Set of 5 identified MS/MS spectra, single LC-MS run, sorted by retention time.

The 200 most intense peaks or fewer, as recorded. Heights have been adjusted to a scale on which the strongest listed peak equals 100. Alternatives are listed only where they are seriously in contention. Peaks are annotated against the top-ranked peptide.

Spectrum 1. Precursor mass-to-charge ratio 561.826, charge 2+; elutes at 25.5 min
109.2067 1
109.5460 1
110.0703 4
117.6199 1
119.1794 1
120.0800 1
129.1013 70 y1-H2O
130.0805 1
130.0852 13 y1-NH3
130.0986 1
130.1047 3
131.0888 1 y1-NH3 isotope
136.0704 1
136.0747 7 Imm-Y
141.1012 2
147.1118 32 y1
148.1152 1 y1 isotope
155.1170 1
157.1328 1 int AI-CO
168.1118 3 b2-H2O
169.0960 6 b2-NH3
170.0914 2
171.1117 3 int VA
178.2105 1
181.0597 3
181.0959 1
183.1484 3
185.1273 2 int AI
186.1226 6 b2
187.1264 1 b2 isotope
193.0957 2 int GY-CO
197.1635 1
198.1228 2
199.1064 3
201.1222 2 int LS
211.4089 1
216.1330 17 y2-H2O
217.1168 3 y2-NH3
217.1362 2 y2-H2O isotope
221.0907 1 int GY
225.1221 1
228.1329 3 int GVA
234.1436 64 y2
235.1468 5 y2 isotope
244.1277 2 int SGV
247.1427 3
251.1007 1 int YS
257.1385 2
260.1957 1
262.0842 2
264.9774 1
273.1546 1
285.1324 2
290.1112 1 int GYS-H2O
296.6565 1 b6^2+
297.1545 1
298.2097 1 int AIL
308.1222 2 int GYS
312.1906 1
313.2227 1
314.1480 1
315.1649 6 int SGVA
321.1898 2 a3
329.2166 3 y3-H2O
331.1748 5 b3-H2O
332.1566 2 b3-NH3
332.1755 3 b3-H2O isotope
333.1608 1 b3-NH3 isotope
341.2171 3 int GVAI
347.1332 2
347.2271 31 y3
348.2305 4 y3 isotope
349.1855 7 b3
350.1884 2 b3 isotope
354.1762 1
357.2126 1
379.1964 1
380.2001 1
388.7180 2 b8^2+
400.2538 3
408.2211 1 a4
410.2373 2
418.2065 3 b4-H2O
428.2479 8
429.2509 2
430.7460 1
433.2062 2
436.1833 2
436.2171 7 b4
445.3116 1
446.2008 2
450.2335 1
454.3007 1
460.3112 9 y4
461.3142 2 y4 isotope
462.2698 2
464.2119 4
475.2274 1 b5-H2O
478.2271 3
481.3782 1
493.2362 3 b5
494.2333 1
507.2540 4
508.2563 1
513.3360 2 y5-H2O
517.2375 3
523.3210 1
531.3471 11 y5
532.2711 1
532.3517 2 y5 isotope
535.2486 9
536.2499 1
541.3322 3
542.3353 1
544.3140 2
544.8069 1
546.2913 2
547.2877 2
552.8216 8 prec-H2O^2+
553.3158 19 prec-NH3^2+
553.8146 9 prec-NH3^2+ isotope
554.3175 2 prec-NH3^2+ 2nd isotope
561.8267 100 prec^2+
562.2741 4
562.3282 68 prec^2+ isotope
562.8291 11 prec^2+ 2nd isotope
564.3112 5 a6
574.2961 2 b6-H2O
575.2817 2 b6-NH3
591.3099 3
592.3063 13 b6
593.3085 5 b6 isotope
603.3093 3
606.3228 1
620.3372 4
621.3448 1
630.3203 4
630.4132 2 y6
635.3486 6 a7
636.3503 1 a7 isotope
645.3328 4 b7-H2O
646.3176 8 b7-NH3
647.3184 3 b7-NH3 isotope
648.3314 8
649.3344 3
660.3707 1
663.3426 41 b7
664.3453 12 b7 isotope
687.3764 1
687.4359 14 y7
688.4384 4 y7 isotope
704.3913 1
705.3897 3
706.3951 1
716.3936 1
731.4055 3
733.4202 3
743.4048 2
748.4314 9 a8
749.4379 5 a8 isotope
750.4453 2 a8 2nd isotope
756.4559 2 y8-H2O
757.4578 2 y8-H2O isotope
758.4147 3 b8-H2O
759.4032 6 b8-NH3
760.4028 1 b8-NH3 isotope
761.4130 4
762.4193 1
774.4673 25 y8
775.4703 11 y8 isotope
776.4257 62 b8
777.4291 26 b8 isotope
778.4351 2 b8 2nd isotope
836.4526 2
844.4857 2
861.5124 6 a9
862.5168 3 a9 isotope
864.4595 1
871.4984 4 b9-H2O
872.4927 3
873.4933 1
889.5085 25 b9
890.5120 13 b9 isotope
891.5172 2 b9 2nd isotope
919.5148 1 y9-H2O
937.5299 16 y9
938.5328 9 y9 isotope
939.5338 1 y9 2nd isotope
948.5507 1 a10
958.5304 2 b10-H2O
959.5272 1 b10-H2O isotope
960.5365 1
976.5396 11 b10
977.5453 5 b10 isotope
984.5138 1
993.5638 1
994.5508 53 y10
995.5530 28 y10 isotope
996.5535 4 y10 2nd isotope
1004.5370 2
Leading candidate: KGYSGVAILSK, 0.99
Theoretical neutral mass: 1121.6445 Da | Order not fixed by the main ion series: none

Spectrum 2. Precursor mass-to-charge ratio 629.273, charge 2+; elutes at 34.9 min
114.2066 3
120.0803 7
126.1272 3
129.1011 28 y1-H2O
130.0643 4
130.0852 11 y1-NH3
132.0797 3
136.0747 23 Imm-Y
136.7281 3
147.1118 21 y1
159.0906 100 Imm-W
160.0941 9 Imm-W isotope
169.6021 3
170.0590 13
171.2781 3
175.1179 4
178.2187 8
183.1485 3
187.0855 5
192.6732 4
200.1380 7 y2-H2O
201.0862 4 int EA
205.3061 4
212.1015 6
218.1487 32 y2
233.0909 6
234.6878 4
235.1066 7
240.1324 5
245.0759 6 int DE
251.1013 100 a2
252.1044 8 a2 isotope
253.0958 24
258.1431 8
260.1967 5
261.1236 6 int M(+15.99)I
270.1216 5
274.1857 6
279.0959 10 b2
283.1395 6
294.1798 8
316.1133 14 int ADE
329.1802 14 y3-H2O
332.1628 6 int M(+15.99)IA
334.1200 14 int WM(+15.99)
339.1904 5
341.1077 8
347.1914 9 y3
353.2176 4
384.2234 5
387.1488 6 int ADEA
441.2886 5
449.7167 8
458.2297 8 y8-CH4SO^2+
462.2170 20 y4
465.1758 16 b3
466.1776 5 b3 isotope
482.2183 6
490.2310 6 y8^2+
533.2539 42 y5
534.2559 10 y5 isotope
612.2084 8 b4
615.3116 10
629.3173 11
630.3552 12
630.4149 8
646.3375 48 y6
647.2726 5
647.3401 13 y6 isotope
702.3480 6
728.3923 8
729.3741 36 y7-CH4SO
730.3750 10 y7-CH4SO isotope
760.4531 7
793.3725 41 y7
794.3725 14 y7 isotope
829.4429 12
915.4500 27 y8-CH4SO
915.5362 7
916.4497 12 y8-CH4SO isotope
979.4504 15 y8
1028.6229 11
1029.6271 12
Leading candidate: DYWM(+15.99)IADEAK, 0.99
Theoretical neutral mass: 1256.5383 Da | Order not fixed by the main ion series: D1-Y2

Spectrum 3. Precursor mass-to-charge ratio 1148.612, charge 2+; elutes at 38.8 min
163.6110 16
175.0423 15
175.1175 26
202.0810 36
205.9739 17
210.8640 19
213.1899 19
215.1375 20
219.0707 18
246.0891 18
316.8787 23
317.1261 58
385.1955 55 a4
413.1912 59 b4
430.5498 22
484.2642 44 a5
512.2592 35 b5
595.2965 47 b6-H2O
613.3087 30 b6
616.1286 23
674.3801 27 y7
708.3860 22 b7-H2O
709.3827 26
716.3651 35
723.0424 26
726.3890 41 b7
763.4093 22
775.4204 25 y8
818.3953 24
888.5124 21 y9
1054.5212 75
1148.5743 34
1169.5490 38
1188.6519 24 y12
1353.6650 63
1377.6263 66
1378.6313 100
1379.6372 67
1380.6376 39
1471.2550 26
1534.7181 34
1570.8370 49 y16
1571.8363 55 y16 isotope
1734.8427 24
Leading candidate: FGAHVTLPGIDATQLTGLAGQTK, 0.90
Theoretical neutral mass: 2295.2223 Da | Order not fixed by the main ion series: F1-H4, P8-D11, A12-Q14, G17-K23

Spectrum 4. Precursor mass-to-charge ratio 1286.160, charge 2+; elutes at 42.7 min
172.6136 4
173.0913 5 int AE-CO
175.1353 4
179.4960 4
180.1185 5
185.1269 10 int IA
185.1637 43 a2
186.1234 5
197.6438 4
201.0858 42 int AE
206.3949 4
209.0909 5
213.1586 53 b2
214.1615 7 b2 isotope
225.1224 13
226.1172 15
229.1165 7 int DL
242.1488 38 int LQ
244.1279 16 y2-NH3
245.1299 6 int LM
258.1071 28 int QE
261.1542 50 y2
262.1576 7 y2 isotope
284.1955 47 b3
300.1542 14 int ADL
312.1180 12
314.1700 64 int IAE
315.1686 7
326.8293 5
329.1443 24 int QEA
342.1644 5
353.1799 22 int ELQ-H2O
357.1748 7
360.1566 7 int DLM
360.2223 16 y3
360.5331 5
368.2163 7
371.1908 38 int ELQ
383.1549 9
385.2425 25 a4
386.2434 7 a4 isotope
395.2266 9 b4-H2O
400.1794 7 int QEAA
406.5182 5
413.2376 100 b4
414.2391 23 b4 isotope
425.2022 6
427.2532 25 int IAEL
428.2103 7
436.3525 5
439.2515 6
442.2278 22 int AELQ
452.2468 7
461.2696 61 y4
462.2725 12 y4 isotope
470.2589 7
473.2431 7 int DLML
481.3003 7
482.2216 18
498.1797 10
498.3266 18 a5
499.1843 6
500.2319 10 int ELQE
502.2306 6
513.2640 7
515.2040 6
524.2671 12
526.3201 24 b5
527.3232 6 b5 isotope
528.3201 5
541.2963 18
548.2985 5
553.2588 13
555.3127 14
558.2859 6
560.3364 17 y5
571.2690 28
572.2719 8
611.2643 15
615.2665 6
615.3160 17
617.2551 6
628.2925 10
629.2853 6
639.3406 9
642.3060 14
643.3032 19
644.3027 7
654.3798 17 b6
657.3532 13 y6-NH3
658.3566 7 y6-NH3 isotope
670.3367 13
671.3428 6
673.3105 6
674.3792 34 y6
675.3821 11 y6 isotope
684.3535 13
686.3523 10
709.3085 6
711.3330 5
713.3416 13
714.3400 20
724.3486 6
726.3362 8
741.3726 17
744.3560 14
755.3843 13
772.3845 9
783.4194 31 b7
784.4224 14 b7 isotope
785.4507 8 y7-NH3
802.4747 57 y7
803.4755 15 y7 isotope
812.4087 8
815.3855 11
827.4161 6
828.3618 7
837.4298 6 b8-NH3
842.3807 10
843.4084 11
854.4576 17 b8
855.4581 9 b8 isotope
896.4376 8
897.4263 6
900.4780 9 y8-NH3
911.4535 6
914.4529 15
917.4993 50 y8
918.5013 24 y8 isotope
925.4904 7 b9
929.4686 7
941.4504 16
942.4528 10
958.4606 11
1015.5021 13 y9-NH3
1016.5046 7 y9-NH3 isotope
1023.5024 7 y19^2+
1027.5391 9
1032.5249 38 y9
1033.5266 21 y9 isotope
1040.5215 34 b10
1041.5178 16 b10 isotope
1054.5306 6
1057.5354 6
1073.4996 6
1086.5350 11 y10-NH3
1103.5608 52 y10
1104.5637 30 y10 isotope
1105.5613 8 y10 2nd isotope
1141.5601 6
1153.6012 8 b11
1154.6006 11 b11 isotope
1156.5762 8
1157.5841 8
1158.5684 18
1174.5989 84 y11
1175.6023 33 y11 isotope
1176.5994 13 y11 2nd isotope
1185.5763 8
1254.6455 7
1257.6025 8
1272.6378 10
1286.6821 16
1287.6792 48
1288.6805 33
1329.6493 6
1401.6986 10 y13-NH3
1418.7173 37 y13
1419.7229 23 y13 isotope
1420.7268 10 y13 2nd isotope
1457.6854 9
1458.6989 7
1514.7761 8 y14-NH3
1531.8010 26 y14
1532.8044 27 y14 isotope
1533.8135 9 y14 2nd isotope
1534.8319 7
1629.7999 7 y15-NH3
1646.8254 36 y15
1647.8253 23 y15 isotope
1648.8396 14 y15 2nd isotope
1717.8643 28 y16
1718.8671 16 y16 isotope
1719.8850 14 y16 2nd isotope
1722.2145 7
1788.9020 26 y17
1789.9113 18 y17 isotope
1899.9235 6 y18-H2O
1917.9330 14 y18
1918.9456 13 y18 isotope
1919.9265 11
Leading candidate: VIAELQEAADLMLAADDKNVTVNK, 0.99
Theoretical neutral mass: 2570.3262 Da | Order not fixed by the main ion series: V1-I2, M12-L13, N23-K24

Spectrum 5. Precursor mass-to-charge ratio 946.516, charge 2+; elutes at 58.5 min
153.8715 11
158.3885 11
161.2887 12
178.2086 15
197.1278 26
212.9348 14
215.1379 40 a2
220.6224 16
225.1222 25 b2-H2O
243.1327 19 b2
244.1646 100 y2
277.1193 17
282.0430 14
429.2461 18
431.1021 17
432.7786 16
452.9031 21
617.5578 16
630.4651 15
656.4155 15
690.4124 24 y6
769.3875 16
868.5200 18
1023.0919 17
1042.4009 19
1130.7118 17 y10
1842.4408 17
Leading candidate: ELENFETILISLFVPK, 0.90
Theoretical neutral mass: 1891.0343 Da | Order not fixed by the main ion series: E1-L2, E3-E6, T7-I10, S11-V14, P15-K16

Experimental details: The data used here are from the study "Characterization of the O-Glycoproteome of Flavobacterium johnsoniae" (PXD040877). Material from Flavobacterium johnsoniae UW101 was analysed. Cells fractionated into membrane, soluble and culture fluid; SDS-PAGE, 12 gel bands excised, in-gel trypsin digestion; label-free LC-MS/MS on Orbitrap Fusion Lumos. Sample details: strain: UW101; material: soluble fraction; extract: SDS-PAGE gel bands, trypsin digest. Digestion of the proteins employed trypsin. Acquisition was done on Orbitrap Fusion Lumos.